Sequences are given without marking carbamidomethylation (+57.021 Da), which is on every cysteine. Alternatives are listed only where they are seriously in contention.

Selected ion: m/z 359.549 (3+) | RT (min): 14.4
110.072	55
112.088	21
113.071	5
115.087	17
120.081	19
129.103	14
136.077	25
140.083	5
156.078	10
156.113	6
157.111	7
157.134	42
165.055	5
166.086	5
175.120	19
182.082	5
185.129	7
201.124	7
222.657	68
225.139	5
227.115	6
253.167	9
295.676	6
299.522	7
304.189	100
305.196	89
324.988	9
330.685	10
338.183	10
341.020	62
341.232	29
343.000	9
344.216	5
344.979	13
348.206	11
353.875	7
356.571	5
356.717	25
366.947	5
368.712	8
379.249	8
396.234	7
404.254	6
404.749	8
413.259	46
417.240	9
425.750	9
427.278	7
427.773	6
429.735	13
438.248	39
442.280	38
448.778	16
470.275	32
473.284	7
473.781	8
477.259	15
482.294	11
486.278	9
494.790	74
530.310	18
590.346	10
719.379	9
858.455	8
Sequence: ALREIRRY
How sure: high, 99%
Modifications: none
Formula: C47H81N17O12
Monoisotopic mass: 1075.6251 Da
Share of listed intensity explained: 40%
Measured neutral mass: 1075.625 Da
Termini: one end was not made by the enzyme
Labelled peaks:
112.088,imm(R-NH3)
136.077,imm(Y)
157.134,a(2)
182.082,y(1)
185.129,b(2)
295.676,y(4)-NH3++
304.189,y(4)++
338.183,y(2)
341.232,b(3)
353.875,prec-NH3+++
368.712,y(5)++
438.248,y(6)-NH3++
442.280,a(4)
470.275,b(4)
477.259,y(3)-NH3
494.790,y(7)-NH3++
590.346,y(4)-NH3
719.379,y(5)-NH3

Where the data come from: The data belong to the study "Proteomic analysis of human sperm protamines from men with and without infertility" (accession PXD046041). Biological source: Homo sapiens. The study assesses protamine isoforms and post-translational modifications in human sperm to find how they differ in infertile men with reduced sperm motility or low sperm count. Sperm from fertile normozoospermic men, infertile asthenozoospermic men and infertile oligoasthenoteratozoospermic men were analysed by top-down and bottom-up LC-MS. These bottom-up runs digest gel-isolated protamine bands with trypsin, chymotrypsin or elastase. Experimental condition: material: sperm; extract: acid-extracted protamines, gel bands of protamine 1 and 2. Digestion protease: chymotrypsin. Spectrometer: Orbitrap Fusion Lumos.